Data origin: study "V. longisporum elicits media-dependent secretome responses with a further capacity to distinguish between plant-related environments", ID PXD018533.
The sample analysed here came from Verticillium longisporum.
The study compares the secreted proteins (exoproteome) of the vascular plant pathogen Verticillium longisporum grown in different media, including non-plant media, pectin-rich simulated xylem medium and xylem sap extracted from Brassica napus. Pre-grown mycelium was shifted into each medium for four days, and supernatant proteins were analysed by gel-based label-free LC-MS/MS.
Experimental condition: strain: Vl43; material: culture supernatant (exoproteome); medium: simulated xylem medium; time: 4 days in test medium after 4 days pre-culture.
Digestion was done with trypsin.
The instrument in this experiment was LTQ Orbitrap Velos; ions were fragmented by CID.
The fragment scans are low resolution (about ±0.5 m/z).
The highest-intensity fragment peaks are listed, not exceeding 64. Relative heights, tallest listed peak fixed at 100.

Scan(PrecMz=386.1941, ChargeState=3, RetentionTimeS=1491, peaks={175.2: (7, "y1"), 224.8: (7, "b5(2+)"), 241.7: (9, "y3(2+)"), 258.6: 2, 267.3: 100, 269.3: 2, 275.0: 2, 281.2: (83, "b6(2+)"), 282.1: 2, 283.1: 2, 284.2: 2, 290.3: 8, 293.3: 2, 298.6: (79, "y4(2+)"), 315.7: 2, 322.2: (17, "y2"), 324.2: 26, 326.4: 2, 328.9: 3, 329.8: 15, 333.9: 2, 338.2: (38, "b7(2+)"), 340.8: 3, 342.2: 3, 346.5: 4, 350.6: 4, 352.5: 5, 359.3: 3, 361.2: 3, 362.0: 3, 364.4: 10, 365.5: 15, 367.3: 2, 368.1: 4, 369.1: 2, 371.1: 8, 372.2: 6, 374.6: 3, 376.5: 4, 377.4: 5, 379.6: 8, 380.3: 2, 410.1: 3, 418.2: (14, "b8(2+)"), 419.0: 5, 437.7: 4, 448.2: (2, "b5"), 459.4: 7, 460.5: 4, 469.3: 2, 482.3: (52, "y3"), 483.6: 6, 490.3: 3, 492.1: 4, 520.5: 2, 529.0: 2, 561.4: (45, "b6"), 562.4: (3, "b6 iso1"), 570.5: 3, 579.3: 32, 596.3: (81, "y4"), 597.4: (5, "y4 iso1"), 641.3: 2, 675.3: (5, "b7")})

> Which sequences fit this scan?
#1 GHVGPINC(cam)FR (0.98)

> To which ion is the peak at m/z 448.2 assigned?
The peak at m/z 448.2 is assigned to b5, which represents the first 5 residues (GHVGP), charge 1+.

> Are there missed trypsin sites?
There are none.

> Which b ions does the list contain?
b5, b6, b7 and b8.